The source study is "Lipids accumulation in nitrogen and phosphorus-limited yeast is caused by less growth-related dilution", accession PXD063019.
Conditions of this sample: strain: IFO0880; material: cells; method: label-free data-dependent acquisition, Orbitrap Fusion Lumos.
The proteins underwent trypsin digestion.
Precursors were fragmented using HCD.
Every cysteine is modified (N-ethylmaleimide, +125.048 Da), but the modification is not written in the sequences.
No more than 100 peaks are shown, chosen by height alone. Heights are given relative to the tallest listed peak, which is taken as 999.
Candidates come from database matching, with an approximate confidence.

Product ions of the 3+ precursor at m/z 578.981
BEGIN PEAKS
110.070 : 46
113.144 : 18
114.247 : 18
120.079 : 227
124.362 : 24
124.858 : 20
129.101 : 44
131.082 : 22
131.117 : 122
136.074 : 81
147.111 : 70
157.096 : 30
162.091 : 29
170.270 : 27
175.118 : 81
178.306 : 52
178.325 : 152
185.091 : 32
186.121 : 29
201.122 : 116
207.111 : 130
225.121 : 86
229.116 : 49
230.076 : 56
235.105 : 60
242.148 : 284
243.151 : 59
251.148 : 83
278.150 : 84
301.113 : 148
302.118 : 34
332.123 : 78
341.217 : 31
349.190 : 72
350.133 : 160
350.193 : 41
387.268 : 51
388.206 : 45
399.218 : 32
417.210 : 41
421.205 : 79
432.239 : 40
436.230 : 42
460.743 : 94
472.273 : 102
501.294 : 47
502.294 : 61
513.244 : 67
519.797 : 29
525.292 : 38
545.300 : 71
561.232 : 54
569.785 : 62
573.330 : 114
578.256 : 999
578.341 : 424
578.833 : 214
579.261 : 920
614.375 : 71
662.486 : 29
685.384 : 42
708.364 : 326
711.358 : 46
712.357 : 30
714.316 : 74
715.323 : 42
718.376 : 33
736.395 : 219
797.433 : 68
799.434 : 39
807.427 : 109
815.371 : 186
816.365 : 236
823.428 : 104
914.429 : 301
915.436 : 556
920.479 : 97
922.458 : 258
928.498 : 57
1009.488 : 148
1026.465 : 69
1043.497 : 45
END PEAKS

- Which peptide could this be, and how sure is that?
  LHHLLSNPSYADVIR
Confidence: very strong, 99%

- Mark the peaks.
  110.070 -> Imm-H | 136.074 -> Imm-Y | 175.118 -> y1 | 251.148 -> b2 | 350.133 -> int(YAD) | 387.268 -> y3 | 388.206 -> b3 | 399.218 -> b7-H2O++ | 460.743 -> y8++ | 501.294 -> b4 | 502.294 -> y4 | 573.330 -> y5 | 614.375 -> b5 | 718.376 -> y6-H2O | 736.395 -> y6 | 797.433 -> b7-H2O | 823.428 -> y7 | 920.479 -> y8
Probable co-eluting peptide: LQVTYDNFR (2+), giving 242.148 -> b2 | 341.217 -> b3 | 436.230 -> y3 | 714.316 -> y5 | 914.429 -> y7